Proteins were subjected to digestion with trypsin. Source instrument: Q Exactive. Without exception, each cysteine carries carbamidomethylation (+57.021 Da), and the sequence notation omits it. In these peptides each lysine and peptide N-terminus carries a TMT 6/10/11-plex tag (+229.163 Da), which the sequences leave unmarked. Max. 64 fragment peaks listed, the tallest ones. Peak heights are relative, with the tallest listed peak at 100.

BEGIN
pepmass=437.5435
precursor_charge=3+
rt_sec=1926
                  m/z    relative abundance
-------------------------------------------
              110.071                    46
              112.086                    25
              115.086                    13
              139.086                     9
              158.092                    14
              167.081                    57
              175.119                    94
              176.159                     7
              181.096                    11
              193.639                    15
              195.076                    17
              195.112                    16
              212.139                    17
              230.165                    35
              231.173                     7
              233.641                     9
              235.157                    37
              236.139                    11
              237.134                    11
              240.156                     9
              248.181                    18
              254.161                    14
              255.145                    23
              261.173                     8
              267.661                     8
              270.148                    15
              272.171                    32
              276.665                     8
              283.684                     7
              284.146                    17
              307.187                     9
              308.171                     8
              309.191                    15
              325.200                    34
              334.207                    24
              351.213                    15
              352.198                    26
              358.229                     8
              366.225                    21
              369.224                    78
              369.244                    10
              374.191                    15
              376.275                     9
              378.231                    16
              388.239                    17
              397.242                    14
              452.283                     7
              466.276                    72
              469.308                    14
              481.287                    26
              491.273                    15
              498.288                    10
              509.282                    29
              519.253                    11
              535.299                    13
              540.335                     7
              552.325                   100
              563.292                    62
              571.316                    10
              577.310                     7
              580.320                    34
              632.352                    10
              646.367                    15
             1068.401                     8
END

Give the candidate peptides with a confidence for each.
RT(ph)PT(ph)PPPR (99%)

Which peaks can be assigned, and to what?
ion	m/z
imm. R-NH3	112.086
y1-NH3	158.092
y1	175.119
b1++	193.639
y4++	233.641
b2-H3PO4++	235.157
y2-H2O	254.161
y2-NH3	255.145
y2	272.171
b3-H3PO4++	283.684
b2++	284.146
y3-H2O	351.213
y3-NH3	352.198
y3	369.224
b4-H3PO4++	374.191
y4	466.276
b2-H3PO4	469.308
y6-H3PO4	646.367

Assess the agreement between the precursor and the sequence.
m/z (calc) = 437.5455; error = -4.7 ppm.